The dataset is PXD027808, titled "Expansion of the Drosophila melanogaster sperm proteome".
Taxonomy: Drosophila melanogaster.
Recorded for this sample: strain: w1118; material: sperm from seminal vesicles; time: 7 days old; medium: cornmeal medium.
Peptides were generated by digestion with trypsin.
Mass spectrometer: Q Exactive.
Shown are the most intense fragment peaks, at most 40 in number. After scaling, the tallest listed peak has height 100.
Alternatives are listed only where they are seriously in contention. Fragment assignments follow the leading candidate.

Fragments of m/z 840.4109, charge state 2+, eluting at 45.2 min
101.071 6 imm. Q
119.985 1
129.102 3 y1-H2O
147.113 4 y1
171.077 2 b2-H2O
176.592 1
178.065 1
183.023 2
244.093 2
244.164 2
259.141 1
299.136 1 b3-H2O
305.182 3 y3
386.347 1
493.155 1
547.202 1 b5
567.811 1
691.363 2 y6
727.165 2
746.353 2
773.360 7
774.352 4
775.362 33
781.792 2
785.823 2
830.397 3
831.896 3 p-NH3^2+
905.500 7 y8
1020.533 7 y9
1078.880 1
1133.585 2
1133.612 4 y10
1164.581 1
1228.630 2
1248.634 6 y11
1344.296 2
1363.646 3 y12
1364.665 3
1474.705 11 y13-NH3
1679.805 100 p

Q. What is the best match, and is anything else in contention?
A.
1) STQDDLDTLRTESAK (confident, 99%)

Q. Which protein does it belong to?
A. AT20528p (CG3213, A9UN17), residues 576 to 590 (not unique: other genes encoding it, 1).

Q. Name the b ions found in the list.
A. b5.

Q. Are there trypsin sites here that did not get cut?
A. No cut occurred after R10, so the count is 1.

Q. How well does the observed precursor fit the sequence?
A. Error +3.7 ppm vs. calculated m/z 840.4078.